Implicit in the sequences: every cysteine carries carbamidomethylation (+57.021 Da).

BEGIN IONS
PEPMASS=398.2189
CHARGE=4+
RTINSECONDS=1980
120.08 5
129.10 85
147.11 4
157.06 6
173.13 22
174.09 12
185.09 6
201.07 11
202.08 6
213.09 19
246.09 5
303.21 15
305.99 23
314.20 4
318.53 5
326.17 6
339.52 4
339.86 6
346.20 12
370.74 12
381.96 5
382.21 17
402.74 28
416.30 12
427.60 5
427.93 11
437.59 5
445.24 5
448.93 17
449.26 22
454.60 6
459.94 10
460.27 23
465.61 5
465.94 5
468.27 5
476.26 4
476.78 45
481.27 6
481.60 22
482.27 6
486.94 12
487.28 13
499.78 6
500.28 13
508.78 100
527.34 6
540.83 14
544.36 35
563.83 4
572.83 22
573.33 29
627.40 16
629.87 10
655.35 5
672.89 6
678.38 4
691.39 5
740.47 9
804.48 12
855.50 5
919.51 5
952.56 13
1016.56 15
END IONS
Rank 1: MNSLKPDLM[+15.9949]QLRK, 99%
Formula: C67H120N20O20S2
Monoisotopic mass: 1588.8429 Da
Matched intensity: 73%
Bonds covered: 11 of 12
Organism: Homo sapiens
Observed mass: 1588.846 Da
Order not shown by the fragments: S3-L4
Assigned peaks: y_8++ at 508.78, y_1-H2O+ at 129.10, y_8-CH4SO++ at 476.78, y_4+ at 544.36, y_9++ 13C at 573.33, y_6++ at 402.74, y_9++ at 572.83, y_11+++ 13C at 449.26, int(PD) at 213.09, y_11+++ at 448.93, y_5-CH4SO+ at 627.40, y_2+ at 303.21, y_8+ at 1016.56, y_9-CH4SO++ at 540.83, y_8-CH4SO+ at 952.56, y_12+++ 13C at 487.28, y_8-NH3++ at 500.28, y_6-CH4SO++ at 370.74, y_3+ at 416.30, y_5++ at 346.20, int(NS-CO) at 174.09, y_6+ at 804.48, y_12+++ at 486.94, y_4-NH3+ at 527.34, int(NS) at 202.08, int(PD-CO) at 185.09, y_8-H2O++ at 499.78, int(PDL) at 326.17, y_11++ at 672.89, y_8+++ 13C at 339.86, y_7-CH4SO+ at 855.50, y_5+ at 691.39, y_7+ at 919.51, b_2+ at 246.09, y_1+ at 147.11, y_5-CH4SO++ at 314.20, y_8+++ at 339.52, y_9-H2O++ at 563.83

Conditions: Species sampled: Homo sapiens. Proteins were proteolysed with trypsin. Ions fragmented via HCD.